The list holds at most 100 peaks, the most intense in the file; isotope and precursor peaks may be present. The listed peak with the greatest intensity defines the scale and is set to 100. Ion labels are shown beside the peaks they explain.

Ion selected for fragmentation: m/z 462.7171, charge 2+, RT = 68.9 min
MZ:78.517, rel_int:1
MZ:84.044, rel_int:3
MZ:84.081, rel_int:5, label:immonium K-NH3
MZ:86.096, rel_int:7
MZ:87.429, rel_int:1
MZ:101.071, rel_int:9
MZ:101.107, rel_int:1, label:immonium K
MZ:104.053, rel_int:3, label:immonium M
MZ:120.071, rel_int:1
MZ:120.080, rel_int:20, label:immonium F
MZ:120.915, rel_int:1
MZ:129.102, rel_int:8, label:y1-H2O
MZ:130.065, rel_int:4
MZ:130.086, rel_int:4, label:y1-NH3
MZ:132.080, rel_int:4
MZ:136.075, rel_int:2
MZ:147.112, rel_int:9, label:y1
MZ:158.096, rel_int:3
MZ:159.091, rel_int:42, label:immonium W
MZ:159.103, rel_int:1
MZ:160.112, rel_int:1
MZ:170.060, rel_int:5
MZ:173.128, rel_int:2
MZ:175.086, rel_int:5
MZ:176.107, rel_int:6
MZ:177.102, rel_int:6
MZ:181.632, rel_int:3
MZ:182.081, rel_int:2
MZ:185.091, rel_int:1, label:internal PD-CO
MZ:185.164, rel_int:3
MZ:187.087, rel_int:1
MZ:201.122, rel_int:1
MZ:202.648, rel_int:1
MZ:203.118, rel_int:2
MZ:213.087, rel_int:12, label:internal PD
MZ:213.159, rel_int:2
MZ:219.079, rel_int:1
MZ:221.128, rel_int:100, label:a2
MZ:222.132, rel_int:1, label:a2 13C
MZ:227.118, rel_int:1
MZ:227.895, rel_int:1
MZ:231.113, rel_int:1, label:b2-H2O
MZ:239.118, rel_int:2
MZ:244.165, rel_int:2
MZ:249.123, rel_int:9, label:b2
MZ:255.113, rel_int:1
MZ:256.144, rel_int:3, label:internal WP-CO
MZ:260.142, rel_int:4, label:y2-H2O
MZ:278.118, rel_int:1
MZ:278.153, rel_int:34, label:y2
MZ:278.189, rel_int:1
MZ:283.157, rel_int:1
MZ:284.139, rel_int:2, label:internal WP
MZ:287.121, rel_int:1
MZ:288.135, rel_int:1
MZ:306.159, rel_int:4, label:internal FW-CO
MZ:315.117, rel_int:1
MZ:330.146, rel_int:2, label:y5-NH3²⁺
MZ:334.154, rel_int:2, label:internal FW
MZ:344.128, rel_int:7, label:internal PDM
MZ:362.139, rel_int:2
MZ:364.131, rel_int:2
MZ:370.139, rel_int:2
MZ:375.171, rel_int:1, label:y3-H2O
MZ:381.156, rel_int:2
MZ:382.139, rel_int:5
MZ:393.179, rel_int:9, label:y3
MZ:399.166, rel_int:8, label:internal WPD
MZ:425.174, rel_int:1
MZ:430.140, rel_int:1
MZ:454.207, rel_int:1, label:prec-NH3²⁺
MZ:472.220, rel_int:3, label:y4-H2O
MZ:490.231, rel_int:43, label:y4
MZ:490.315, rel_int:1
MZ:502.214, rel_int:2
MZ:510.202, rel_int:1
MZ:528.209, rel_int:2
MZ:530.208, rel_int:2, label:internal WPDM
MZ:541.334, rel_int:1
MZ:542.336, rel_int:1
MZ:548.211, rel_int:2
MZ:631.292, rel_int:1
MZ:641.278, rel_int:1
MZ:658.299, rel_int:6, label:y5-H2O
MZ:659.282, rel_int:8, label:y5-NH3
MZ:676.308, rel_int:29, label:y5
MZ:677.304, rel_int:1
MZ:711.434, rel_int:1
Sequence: TFWPDMK (confidence 0.99)
PTMs: none; Formula: C44H61N9O11S; Monoisotopic mass: 923.4211 Da; Mass error: -1.6 ppm; Intensity explained: 77%; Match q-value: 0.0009; Neutral mass: 923.420 Da; Peptide ends: one end was not made by the enzyme

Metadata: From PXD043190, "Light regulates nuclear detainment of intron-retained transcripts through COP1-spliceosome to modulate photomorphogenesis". Sample species: Arabidopsis thaliana. Recorded for this sample: genotype: DCS2 overexpression (YFP tag); treatment: immunoprecipitation bait DCS2 (YFP tag). Protein cleavage by trypsin. For these measurements the instrument was Orbitrap Fusion and fragmentation was done by HCD.